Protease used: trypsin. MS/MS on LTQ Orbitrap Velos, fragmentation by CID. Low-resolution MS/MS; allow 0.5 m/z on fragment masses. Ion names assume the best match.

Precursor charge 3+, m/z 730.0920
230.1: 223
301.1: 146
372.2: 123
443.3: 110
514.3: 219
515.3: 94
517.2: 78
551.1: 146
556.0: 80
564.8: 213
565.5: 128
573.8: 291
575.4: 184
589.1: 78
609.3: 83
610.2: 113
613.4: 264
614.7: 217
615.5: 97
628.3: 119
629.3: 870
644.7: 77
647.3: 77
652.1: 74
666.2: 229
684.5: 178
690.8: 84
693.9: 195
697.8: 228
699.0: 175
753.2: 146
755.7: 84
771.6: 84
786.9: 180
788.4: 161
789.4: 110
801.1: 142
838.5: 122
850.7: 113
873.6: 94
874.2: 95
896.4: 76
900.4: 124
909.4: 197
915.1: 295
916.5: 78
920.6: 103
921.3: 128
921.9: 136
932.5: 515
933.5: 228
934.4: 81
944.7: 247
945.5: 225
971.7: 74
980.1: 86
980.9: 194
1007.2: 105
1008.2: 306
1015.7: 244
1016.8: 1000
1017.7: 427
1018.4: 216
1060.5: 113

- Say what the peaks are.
  932.5 = y8+, 1060.5 = y9+, 753.2 = y11++, 788.4 = y12++, 873.6 = y14++, 909.4 = y15++, 944.7 = y16++, 301.1 = b1+, 372.2 = b2+, 443.3 = b3+, 514.3 = b4+, 613.4 = b5+, 684.5 = b6+, 771.6 = b7+, 564.8 = b8++, 629.3 = b9++, 786.9 = b12++, 850.7 = b13++, 515.3 = b4+ M+1, 933.5 = y8+ M+1

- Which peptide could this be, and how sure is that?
  [TMT6plex]-AAAAVASK[TMT6plex]QPAFQQVSR
Certainty: almost certain, 99%
Other candidates: none

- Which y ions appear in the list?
  y8, y9, y11, y12, y14, y15 and y16.

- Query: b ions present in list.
  b1, b2, b3, b4, b5, b6, b7, b8, b9, b12 and b13.

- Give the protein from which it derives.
  Uncharacterized protein (PCAL00307_LOCUS12323, A0A7S4E8V5), residues 360 to 376; the same sequence is also encoded elsewhere (other genes: 1).